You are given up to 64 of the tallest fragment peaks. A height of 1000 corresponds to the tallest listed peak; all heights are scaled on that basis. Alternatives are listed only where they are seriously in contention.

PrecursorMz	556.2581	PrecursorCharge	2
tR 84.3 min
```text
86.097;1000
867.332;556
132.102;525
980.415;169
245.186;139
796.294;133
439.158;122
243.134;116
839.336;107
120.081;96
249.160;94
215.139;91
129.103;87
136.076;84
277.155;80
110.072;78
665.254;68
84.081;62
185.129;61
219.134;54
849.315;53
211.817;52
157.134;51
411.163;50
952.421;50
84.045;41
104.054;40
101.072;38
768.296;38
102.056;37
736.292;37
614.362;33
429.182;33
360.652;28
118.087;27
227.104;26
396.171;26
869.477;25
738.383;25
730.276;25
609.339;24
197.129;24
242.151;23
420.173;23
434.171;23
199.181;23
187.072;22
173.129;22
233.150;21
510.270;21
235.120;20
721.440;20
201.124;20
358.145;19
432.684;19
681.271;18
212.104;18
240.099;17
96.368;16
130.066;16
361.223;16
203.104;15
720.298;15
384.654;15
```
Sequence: GEDHPEMALL - 99%
Molecular formula: C47H74N12O17S
Precursor mass error: +0.1 ppm
Share of listed intensity explained: 70%
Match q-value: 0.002
From protein: Clustered mitochondria protein homolog (CLUH, O75153)
Residues: 1097-1106
Taxon: Homo sapiens
Residues the ladder does not order: G1-E2, D3-H4, P5-E6
Fragment annotation: 132.102 is y1 | 245.186 is y2 | 187.072 is b2 | 439.158 is b4 | 665.254 is b6 | 796.294 is b7 | 867.332 is b8 | 434.171 is b8(2+) | 980.415 is b9 | 849.315 is b8-H2O | 411.163 is a4 | 768.296 is a7 | 839.336 is a8 | 952.421 is a9 | 157.134 is AL-CO internal | 185.129 is AL internal | 227.104 is PE internal | 235.120 is HP internal | 358.145 is PEM internal | 429.182 is PEMA internal | 84.045 is Imm-E-H2O | 86.097 is Imm-L/I | 102.056 is Imm-E | 104.054 is Imm-M | 110.072 is Imm-H

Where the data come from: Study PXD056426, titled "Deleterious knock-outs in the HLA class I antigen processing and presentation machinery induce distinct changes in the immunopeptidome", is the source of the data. Sample organism: Homo sapiens. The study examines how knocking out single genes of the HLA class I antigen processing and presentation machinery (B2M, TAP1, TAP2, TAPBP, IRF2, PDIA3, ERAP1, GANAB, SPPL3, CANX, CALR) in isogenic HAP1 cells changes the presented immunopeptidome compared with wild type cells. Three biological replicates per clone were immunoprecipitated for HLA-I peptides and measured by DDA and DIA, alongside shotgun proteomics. Experimental condition: strain: HAP1; material: cultured cells; extract: HLA class I immunopeptides (W6/32 immunoprecipitation). The experiment did not involve protease digestion of the sample. Fragmentation by HCD; spectra measured on Q Exactive HF.